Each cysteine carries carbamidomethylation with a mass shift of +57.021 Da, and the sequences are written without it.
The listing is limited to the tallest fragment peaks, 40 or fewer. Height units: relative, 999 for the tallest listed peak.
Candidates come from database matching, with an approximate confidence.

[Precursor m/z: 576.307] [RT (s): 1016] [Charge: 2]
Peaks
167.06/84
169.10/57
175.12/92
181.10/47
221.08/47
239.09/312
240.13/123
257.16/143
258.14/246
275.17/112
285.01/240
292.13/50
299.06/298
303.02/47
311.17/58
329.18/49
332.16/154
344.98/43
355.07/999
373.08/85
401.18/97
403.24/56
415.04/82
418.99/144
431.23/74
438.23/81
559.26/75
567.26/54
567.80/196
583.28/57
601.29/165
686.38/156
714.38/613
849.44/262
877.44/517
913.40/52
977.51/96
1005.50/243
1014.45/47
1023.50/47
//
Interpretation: REDLSLYQK, 0.99
PTMs: none | Elemental formula: C50H82N14O17 | Cleavages seen: 5 of 8 | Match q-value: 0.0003 | Neutral mass: 1150.599 Da | Order taken from the database: R1-D3, L4-S5
What each peak is: y2-18 at 257.16, y2-17 at 258.14, y2 at 275.17, int YQ at 292.13, b3 at 401.18, y3 at 438.23, parent-17^2+ at 567.80, b5-18 at 583.28, b5 at 601.29, a6 at 686.38, b6 at 714.38, a7 at 849.44, b7 at 877.44, a8 at 977.51, b8 at 1005.50

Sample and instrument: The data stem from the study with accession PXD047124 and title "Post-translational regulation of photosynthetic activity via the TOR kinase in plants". Organism(s): Nicotiana benthamiana. Agroinfiltrated leaves; biotin-labelled proteins enriched on streptavidin beads, or GFP-fusions immunoprecipitated with anti-GFP nanobody beads; on-bead or S-trap trypsin digestion; C18 nanoLC, Q Exactive Plus positive mode, top-10 DDA. Experimental condition: material: leaf. Digested with trypsin. Peptides were fragmented with HCD.